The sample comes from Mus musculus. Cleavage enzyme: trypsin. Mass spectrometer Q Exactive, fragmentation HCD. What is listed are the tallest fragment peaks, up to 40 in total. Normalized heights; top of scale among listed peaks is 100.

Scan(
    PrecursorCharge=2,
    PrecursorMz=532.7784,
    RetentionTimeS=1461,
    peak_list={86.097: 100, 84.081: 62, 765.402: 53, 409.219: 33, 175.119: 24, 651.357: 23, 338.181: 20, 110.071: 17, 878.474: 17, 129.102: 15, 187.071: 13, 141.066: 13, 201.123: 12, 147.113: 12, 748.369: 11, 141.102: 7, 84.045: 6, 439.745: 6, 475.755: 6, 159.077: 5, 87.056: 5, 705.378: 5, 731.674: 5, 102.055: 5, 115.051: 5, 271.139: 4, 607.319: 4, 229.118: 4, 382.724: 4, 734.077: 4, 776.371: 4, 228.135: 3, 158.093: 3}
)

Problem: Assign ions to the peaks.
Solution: 175.119 y1 +R, 338.181 y2 +Y, 409.219 y3 +A, 651.357 y4 +K(+114.04), 765.402 y5 +N, 439.745 y6 2+ +I, 187.071 b2 +AD, 158.093 y1-NH3, 748.369 y5-NH3, 159.077 a2, 201.123 int(DI-CO), 228.135 int(IN), 229.118 int(DI), 86.097 imm L/I, 87.056 imm N

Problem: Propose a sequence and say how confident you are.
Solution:
- ADINK(+114.04)AYR: 0.99

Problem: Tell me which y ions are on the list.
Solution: y1, y2, y3, y4, y5 and y6.

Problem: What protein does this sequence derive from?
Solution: Lysosome-associated membrane glycoprotein 1 (Lamp1, P11438), residues 141 to 148.

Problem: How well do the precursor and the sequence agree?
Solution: Expected m/z 532.7778; deviation +1.1 ppm.